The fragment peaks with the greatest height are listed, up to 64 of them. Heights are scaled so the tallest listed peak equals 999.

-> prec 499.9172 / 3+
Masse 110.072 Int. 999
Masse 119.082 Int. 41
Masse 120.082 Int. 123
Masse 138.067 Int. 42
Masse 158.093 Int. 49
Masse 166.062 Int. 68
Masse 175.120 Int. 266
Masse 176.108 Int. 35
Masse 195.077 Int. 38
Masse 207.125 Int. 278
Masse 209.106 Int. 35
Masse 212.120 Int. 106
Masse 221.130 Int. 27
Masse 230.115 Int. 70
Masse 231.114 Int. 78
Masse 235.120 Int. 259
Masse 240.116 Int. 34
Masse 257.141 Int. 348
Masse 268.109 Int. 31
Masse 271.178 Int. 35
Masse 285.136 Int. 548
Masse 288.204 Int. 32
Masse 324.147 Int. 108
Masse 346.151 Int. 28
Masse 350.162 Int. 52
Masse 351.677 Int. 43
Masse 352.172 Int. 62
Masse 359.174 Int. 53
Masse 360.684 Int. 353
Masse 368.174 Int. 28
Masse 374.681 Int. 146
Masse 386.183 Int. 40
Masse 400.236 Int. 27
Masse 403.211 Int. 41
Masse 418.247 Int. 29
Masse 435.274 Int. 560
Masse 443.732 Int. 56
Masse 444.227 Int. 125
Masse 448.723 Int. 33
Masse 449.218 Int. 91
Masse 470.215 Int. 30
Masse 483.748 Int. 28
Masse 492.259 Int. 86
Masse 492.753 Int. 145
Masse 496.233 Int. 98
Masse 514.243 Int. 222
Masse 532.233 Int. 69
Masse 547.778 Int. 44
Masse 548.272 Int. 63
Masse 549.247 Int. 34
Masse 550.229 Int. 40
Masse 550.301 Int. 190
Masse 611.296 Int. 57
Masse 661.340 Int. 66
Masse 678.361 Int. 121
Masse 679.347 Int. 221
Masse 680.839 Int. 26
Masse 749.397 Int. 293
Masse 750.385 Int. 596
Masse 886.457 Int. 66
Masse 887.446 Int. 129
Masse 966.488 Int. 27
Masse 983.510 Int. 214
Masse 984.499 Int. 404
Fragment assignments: {"110.072": "imm(H)", "750.385": "y(6)", "435.274": "y(3)", "285.136": "b(2)", "984.499": "y(8)", "257.141": "a(2)", "207.125": "int PH-CO", "175.120": "y(1)", "235.120": "int PH", "514.243": "b(4)", "679.347": "y(5)", "550.301": "y(4)", "374.681": "b(6)++", "492.753": "y(8)++", "887.446": "y(7)", "444.227": "y(7)++", "120.082": "imm(F)", "496.233": "b(4)-H2O", "230.115": "int TQ", "532.233": "b(9)++", "661.340": "y(5)-H2O", "548.272": "y(9)-NH3++", "611.296": "b(5)", "158.093": "y(1)-NH3", "547.778": "y(9)-H2O++", "550.229": "int PHAQ[Deamidated]D", "386.183": "b(3)", "271.178": "y(2)-NH3", "209.106": "int HA", "288.204": "y(2)", "418.247": "y(3)-NH3", "483.748": "y(8)-H2O++", "368.174": "b(3)-H2O", "966.488": "y(8)-H2O", "680.839": "y(11)++"}
Leading candidate: HFTQPHAQ[Deamidated]DFLR [leaning, 70%] / HFTQPHAQDFLR at M+1 [doubtful, 20%]
Source protein: Malonate--CoA ligase ACSF3, mitochondrial (ACSF3, Q4G176); Protein positions: 307-318; Taxon: Homo sapiens; Observed mass: 1496.730 Da

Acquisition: Sample: Homo sapiens. Cleaved with trypsin. Fragmentation was done with HCD.